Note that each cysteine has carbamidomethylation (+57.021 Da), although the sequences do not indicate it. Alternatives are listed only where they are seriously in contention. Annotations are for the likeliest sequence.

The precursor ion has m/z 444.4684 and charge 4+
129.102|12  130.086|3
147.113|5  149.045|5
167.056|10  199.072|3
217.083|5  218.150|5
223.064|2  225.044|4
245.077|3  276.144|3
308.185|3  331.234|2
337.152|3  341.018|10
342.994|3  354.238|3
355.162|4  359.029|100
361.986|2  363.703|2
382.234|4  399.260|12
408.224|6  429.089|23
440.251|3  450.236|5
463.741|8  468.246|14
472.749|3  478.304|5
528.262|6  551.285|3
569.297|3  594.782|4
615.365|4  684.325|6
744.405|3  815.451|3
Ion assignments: 129.102 [y1-H2O], 130.086 [y1-NH3], 147.113 [y1], 217.083 [a2], 218.150 [y2], 245.077 [b2], 308.185 [y5++], 331.234 [y3], 355.162 [b3-H2O], 363.703 [y6-H2O++], 408.224 [y7++], 463.741 [y8-H2O++], 468.246 [b4-H2O], 472.749 [y8++], 478.304 [y4], 528.262 [y9-H2O++], 569.297 [b5-H2O], 594.782 [y10++], 615.365 [y5], 684.325 [b6-H2O], 744.405 [y6], 815.451 [y7]
Rank 1: EDKLTDEEAEHFLAK
Confidence: very strong
Molecular formula: C77H119N19O29; Calculated mass: 1773.8421 Da; Intensity explained: 35%; Backbone bonds with an ion: 10 of 14

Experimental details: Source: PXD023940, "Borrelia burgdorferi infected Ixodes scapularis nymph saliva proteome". The study identifies saliva proteins secreted by Ixodes scapularis nymph ticks, uninfected or infected with Borrelia burgdorferi, to find candidates linked to Lyme disease transmission. Saliva was collected non-invasively from unfed nymphs, from nymphs fed on rabbits every 12 h through 72 h, and from replete-fed nymphs. Each time point was analysed by LC-MS/MS in triplicate. Conditions of this sample: organism: Ixodes scapularis; material: saliva. The proteins underwent trypsin digestion. What were the spectra measured on? Q Exactive.